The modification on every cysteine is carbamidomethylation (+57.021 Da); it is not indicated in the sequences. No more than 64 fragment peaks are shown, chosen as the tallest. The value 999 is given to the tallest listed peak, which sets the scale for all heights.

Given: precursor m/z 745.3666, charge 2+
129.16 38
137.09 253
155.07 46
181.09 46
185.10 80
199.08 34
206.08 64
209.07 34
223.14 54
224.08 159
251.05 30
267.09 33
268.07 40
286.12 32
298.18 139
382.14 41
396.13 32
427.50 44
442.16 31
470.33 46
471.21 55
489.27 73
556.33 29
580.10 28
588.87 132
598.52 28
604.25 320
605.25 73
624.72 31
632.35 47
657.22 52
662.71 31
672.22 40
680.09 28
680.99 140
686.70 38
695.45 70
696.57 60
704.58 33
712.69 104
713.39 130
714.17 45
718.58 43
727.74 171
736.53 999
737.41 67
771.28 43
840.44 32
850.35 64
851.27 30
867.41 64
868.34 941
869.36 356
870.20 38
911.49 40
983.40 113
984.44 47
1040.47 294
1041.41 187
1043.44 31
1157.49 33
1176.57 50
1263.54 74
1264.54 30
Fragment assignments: y1 (185.10); y2 (298.18); y4 (556.33); y5 (657.22); y6 (771.28); y7 (868.34); y8 (983.40); y9 (1040.47); y10 (1176.57); y10^2 (588.87); y11 (1263.54); y11^2 (632.35); y12^2 (680.99); y7-H2O (850.35); b2-H2O (209.07); b5-H2O (489.27); b6-H2O (604.25); a2 (199.08); a3 (286.12); precursor-H2O^2 (736.53); y7 isotope (869.36); y8 isotope (984.44); y9 isotope (1041.41); y11 isotope (1264.54)
Top hit: EPSK(+8)GDPNTEEIR(+10) (confidence 0.99)
PTMs: a heavy SILAC label on K4 and a heavy SILAC label on R13
Monoisotopic mass: 1488.7175 Da
Backbone bonds with an ion: 11 of 12
Residues the ladder does not order: none

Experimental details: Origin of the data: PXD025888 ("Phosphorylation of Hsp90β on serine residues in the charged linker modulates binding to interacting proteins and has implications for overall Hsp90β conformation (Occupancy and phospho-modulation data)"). Sample origin: Homo sapiens. Mass spectrometer: Orbitrap Fusion. MS2 resolution: low (0.5 m/z tolerance).